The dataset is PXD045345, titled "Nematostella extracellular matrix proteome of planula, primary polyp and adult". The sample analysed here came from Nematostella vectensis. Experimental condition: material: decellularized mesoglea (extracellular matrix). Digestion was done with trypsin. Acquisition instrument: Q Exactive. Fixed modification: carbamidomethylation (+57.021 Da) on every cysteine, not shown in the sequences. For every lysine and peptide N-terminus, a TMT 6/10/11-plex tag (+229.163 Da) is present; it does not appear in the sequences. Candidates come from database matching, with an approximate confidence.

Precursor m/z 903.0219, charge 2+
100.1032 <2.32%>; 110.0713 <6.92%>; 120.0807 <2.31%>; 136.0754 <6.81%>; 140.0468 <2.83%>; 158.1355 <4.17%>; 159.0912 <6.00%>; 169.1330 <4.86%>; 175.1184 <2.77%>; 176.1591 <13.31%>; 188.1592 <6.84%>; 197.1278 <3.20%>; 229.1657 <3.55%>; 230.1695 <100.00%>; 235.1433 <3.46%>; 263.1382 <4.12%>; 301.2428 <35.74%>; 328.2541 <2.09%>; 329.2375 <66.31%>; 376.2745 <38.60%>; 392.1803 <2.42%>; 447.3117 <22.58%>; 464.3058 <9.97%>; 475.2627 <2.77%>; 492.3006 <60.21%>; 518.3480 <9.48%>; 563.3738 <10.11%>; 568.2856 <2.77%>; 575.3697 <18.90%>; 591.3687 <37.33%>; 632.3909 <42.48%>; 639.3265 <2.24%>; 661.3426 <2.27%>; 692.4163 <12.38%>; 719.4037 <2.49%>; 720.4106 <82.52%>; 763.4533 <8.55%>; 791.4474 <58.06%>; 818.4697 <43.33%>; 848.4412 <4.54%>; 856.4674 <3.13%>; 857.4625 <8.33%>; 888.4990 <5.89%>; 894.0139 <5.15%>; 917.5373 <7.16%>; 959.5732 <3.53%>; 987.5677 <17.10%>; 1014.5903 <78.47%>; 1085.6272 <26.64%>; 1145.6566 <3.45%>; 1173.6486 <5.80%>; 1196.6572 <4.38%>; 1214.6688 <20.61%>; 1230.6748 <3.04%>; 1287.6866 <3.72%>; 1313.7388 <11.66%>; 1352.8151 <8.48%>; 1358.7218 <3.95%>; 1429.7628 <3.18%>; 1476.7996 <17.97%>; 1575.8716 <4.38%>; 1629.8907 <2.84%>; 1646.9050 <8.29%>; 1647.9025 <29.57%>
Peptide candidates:
- VYVEAPVWGGAAK - 99%
Mods: only the fixed ones
Theoretical neutral mass: 1804.0289 Da
Precursor error: +0.2 ppm
Explained intensity: 88%
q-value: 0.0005
Source protein: Calponin-homology (CH) domain-containing protein (NEMVEDRAFT_v1g239614, A7RNL3)
Position in protein: 2977-2989
Species: Nematostella vectensis
Observed mass: 1804.029 Da
Peak labels:
mz,ion
230.1695,cleaved tag
720.4106,b_4
1014.5903,y_8
329.2375,b_1
492.3006,b_2
791.4474,b_5
818.4697,y_6
632.3909,y_5
376.2745,y_1
591.3687,b_3
301.2428,a_1
1085.6272,y_9
447.3117,y_2
1214.6688,y_10
575.3697,y_4
1476.7996,y_12
987.5677,b_7
692.4163,a_4
1313.7388,y_11
563.3738,a_3
464.3058,a_2
518.3480,y_3
763.4533,a_5
917.5373,y_7
136.0754,imm Y
159.0912,imm W
888.4990,b_6
1173.6486,b_8
894.0139,precursor-H2O²⁺
169.1330,internal PV-CO
1196.6572,y_10-H2O
263.1382,internal YV
1358.7218,b_11
1287.6866,b_10
959.5732,a_7
235.1433,internal YV-CO
1145.6566,a_8
197.1278,internal PV
1429.7628,b_12
1230.6748,b_9
568.2856,internal PVWGGA
392.1803,internal YVE